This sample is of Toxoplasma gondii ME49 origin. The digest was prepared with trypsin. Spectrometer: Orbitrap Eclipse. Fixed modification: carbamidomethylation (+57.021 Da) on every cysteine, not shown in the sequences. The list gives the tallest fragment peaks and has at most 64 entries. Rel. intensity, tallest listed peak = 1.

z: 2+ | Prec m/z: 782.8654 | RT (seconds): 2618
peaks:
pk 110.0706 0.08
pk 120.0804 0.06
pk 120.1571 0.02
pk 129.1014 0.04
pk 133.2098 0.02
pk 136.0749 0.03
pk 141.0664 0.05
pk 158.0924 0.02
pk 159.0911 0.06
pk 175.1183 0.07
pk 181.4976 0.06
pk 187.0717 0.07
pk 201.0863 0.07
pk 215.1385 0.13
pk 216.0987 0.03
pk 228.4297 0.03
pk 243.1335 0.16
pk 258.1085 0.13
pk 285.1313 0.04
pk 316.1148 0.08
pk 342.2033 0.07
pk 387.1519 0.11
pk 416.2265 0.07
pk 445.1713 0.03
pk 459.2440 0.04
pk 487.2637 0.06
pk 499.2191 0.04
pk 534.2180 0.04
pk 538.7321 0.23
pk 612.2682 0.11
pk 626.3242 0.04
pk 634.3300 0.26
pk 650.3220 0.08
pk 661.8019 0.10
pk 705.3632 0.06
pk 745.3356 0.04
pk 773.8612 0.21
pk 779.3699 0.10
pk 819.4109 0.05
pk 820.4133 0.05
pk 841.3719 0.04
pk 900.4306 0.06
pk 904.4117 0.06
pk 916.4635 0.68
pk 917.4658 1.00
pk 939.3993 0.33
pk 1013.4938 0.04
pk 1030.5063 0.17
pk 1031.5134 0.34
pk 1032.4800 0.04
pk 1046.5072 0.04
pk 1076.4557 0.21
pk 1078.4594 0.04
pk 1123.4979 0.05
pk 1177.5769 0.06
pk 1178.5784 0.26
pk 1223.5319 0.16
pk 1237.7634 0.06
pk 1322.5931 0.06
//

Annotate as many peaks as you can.
175.1183	y1
416.2265	y4
487.2637	y5
650.3220	y6
779.3699	y7
939.3993	y8
1076.4557	y9
538.7321	y9^2
1223.5319	y10
612.2682	y10^2
1322.5931	y11
661.8019	y11^2
243.1335	b2
342.2033	b3
626.3242	b5
1078.4594	b8
158.0924	y1-17
215.1385	a2
773.8612	p-18^2
110.0706	H immonium
120.0804	F immonium
136.0749	Y immonium

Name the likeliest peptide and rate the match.
EIVFHCEYAPSGR
Certainty: 0.99

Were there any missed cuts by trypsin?
Missed sites: 0.

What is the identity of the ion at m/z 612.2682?
The signal at m/z 612.2682 is annotated y10^2: the last 10 residues (FHCEYAPSGR), charge 2+.

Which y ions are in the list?
y1, y4, y5, y6, y7, y8, y9, y10 and y11.

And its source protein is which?
Poly(ADP-ribose) polymerase and DNA-Ligase Zn-finger region domain-containing protein (TGME49_293510, A0A125YUF2), residues 39 to 51.